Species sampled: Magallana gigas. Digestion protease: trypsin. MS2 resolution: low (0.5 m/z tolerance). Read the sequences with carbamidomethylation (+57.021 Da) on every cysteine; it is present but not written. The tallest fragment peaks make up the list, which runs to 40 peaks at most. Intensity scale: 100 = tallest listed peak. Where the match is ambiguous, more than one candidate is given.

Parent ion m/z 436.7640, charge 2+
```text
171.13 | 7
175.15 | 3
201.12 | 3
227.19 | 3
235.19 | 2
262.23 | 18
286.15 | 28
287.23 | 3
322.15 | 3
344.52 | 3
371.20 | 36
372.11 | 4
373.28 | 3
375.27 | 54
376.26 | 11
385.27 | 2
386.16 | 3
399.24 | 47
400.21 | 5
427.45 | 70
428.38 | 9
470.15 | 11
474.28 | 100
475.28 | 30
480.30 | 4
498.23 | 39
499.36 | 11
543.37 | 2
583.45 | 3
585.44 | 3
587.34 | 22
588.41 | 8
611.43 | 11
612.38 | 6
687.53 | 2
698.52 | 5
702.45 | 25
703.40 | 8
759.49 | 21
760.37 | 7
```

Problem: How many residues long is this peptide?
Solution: Residues: 8.

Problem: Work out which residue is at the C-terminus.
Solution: Arginine, i.e. R.

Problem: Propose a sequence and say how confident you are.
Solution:
  LGDIVISR: 98%

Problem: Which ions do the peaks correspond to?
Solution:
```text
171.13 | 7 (b2)
175.15 | 3 (y1)
201.12 | 3 (none)
227.19 | 3 (none)
235.19 | 2 (none)
262.23 | 18 (y2)
286.15 | 28 (b3)
287.23 | 3 (none)
322.15 | 3 (none)
344.52 | 3 (none)
371.20 | 36 (none)
372.11 | 4 (none)
373.28 | 3 (none)
375.27 | 54 (y3)
376.26 | 11 (y3 iso1)
385.27 | 2 (none)
386.16 | 3 (none)
399.24 | 47 (b4)
400.21 | 5 (b4 iso1)
427.45 | 70 (parent-H2O++)
428.38 | 9 (none)
470.15 | 11 (none)
474.28 | 100 (y4)
475.28 | 30 (y4 iso1)
480.30 | 4 (b5-H2O)
498.23 | 39 (b5)
499.36 | 11 (b5 iso1)
543.37 | 2 (none)
583.45 | 3 (a6)
585.44 | 3 (none)
587.34 | 22 (y5)
588.41 | 8 (y5 iso1)
611.43 | 11 (b6)
612.38 | 6 (b6 iso1)
687.53 | 2 (none)
698.52 | 5 (b7)
702.45 | 25 (y6)
703.40 | 8 (y6 iso1)
759.49 | 21 (y7)
760.37 | 7 (y7 iso1)
```

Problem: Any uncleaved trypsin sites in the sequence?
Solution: None.

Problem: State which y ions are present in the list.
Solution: y1, y2, y3, y4, y5, y6 and y7.

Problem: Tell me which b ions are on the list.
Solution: b2, b3, b4, b5, b6 and b7.